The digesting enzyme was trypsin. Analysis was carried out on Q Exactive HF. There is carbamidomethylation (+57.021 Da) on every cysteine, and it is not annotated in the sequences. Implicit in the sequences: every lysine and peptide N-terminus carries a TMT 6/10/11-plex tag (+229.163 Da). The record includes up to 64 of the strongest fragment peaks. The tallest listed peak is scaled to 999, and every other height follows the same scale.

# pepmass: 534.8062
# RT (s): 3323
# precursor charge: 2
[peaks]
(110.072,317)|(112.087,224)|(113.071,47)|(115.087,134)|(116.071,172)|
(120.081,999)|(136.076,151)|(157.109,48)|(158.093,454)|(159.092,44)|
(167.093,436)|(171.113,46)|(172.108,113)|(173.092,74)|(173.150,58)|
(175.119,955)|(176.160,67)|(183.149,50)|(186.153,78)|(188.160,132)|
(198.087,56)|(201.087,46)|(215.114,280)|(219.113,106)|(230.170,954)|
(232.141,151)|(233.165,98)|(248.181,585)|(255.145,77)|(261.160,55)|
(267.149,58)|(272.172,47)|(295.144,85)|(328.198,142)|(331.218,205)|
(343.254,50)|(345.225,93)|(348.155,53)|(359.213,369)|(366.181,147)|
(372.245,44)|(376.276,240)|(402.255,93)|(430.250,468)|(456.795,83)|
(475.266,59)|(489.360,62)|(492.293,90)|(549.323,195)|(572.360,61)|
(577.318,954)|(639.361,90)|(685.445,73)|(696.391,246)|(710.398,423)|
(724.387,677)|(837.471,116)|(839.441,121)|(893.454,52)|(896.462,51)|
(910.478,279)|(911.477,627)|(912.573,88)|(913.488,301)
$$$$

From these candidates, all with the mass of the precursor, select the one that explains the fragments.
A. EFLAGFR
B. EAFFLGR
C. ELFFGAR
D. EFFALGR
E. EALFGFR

Answer: B
Matched b and y ions stand at 3 for A, 11 for B, 3 for C, 7 for D and 5 for E.

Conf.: confident, 99%
Ions assigned: 112.087 (imm. R-NH3), 120.081 (imm. F), 157.109 (y1-H2O), 158.093 (y1-NH3), 171.113 (internal LG), 175.119 (y1), 215.114 (y2-NH3), 219.113 (internal AF), 230.170 (intact tag), 232.141 (y2), 233.165 (internal FL-CO), 261.160 (internal FL), 267.149 (internal FF-CO), 295.144 (internal FF), 328.198 (y3-NH3), 331.218 (a1), 345.225 (y3), 359.213 (b1), 366.181 (internal AFF), 402.255 (a2), 430.250 (b2), 475.266 (y4-NH3), 492.293 (y4), 549.323 (a3), 577.318 (b3), 639.361 (y5), 696.391 (a4), 710.398 (y6), 724.387 (b4), 837.471 (b5)